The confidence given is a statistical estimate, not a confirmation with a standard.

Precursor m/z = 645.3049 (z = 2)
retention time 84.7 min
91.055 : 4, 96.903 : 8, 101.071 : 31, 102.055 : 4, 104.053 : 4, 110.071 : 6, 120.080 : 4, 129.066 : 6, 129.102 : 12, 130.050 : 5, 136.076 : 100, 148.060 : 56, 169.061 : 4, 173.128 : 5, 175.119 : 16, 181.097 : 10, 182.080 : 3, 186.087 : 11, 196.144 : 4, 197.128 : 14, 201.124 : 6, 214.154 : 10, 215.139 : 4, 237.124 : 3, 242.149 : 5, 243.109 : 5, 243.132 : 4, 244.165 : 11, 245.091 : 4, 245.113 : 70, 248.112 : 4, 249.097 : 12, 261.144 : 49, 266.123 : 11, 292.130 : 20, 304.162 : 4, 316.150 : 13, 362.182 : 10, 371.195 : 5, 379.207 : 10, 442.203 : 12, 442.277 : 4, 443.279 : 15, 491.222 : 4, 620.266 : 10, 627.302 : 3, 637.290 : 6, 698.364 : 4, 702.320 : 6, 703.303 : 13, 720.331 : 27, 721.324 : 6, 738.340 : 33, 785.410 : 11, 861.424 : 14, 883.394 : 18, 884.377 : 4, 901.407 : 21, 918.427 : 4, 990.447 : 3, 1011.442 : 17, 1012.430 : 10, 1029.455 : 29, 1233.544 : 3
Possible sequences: {"QHIEETYQIE": "almost certain"}
Modified residues: none | Molecular formula: C56H84N14O21 | Precursor error: +1.3 ppm | Backbone bonds with an ion: 7 of 9 | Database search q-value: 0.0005
Fragment matches:
mz,ion
148.060,y1
261.144,y2
266.123,b2
379.207,b3
637.290,b5
738.340,b6
901.407,b7
1029.455,b8
130.050,y1-H2O
243.132,y2-H2O
371.195,y3-H2O
248.112,b2-H2O
249.097,b2-NH3
362.182,b3-NH3
491.222,b4-NH3
620.266,b5-NH3
720.331,b6-H2O
721.324,b6-NH3
883.394,b7-H2O
884.377,b7-NH3
442.203,b7-H2O++
1011.442,b8-H2O
1012.430,b8-NH3
101.071,a1
214.154,int. QI-CO
242.149,int. QI
292.130,int. YQ
102.055,immonium E
110.071,immonium H
136.076,immonium Y

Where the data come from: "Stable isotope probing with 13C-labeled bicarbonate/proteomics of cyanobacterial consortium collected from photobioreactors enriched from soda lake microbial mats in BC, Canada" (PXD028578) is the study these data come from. The sample originates from Phormidium sp. OSCR. Recorded for this sample: material: cell pellet; treatment: 13C-bicarbonate (2% 13C); setting: stirred photobioreactor, 16:8 h light:dark. Proteolytic enzyme: trypsin. The measurements used Q Exactive as the mass spectrometer and HCD for fragmentation.